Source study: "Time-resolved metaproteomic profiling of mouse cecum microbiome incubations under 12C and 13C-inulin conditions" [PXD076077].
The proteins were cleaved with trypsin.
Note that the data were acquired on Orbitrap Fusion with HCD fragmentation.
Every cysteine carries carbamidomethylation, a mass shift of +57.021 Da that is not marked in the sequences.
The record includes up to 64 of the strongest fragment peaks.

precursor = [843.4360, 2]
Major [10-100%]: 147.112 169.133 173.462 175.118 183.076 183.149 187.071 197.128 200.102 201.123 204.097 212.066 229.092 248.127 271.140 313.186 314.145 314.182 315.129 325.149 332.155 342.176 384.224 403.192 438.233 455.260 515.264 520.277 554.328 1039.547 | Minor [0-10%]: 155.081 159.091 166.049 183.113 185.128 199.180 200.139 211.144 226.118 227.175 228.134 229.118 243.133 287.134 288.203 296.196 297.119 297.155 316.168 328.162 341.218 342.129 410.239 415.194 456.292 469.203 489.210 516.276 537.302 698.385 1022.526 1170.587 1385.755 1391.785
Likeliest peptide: NNILVQASQAMLAQAN
Confidence: almost certain
Modified residues: none | Molecular formula: C70H120N22O24S | Calculated mass: 1684.8567 Da | Precursor error: +0.5 ppm | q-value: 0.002 | Observed mass: 1684.857 Da | Order not fixed by the main ion series: Q6-A10, A15-N16
Identified fragments:
| m/z | ion |
|---|---|
| 185.13 | int LA |
| 187.07 | y_2-NH3 |
| 199.18 | int IL-CO |
| 200.10 | int QA |
| 200.14 | int NI-CO |
| 204.10 | y_2 |
| 212.07 | b_2-NH3 |
| 227.18 | int IL |
| 228.13 | int NI |
| 229.09 | b_2 |
| 271.14 | int AQA |
| 287.13 | int QAS |
| 313.19 | int LAQ |
| 314.15 | y_3-H2O |
| 314.18 | a_3 |
| 315.13 | y_3-NH3 |
| 316.17 | int AML |
| 325.15 | b_3-NH3 |
| 332.16 | y_3 |
| 341.22 | int NIL |
| 342.18 | b_3 |
| 384.22 | int LAQA |
| 403.19 | y_4 |
| 415.19 | int QASQ |
| 438.23 | b_4-NH3 |
| 455.26 | b_4 |
| 516.28 | y_5 |
| 537.30 | b_5-NH3 |
| 554.33 | b_5 |
| 1022.53 | b_10-NH3 |
| 1039.55 | b_10 |
| 1170.59 | b_11 |